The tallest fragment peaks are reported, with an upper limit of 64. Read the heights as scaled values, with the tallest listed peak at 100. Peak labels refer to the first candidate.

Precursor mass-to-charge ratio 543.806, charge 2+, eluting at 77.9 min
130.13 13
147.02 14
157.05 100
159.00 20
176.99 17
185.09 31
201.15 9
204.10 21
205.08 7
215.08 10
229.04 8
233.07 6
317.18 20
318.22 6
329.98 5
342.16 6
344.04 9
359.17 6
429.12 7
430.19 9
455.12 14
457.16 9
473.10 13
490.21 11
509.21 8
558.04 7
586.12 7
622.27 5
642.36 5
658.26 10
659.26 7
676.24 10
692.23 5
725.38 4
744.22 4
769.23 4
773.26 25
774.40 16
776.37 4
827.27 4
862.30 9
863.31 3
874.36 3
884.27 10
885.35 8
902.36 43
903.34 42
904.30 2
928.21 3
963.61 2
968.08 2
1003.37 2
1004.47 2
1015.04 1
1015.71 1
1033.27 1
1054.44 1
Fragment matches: 147.02 = y1, 204.10 = y2, 317.18 = y3, 430.19 = y4, 658.26 = y6, 773.26 = y7, 902.36 = y8, 185.09 = b2, 429.12 = b4, 157.05 = a2, 774.40 = y7 isotope
Hits:
- ALEDLDLLGK	leaning
- ALEDLDILGK	doubtful
The sequence fits with Ile and with Leu.
Precursor neutral mass: 1085.597 Da

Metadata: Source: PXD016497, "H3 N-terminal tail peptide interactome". The sample under study is from Xenopus laevis. Sample conditions: material: egg extract; extract: biotinylated H3.3 N-terminal tail peptide pull-down, streptavidin beads. Proteins were proteolysed with trypsin. Spectra were recorded on Orbitrap Fusion using HCD fragmentation. The fragment scans are low resolution (about ±0.5 m/z).